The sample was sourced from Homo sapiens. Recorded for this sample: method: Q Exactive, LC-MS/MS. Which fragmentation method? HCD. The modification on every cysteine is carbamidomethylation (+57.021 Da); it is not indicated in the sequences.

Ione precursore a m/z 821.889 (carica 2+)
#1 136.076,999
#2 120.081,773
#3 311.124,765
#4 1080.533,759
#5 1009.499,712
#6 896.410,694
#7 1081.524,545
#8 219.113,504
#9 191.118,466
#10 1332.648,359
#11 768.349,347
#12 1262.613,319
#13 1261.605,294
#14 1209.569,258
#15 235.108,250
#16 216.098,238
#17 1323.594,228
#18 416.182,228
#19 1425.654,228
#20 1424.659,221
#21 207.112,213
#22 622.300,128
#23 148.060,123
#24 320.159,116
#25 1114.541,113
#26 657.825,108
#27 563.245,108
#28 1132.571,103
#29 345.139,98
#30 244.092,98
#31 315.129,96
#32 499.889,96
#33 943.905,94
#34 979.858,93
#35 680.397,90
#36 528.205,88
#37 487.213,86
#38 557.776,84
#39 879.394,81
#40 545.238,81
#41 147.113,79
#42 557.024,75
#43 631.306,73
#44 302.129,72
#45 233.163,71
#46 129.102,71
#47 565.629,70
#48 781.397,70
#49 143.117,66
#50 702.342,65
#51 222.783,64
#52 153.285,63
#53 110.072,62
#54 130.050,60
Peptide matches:
1) FATNEAIQRTEAYE, 99%
Modified residues: none
Molecular formula: C71H107N19O26
Matched intensity: 80%
Cleavages seen: 11 of 13
Stretches of unproven order: F1-A2, R9-T10
Peak labels: 120.081 is imm(F), 130.050 is y1-H2O, 136.076 is imm(Y), 148.060 is y1, 191.118 is a2, 207.112 is int(AY-CO), 216.098 is int(TN), 219.113 is b2, 235.108 is int(AY), 244.092 is int(NE), 311.124 is y2, 315.129 is int(NEA), 320.159 is b3, 345.139 is int(TNE), 545.238 is b5-H2O, 557.776 is b10-H2O++, 563.245 is b5, 622.300 is b11-H2O++, 631.306 is b11++, 657.825 is b12-H2O++, 768.349 is y6, 879.394 is y7-NH3, 896.410 is y7, 1009.499 is y8, 1080.533 is y9, 1132.571 is b10, 1209.569 is y10, 1261.605 is b11, 1262.613 is b11 13C, 1332.648 is b12, 1424.659 is y12, 1425.654 is y12 13C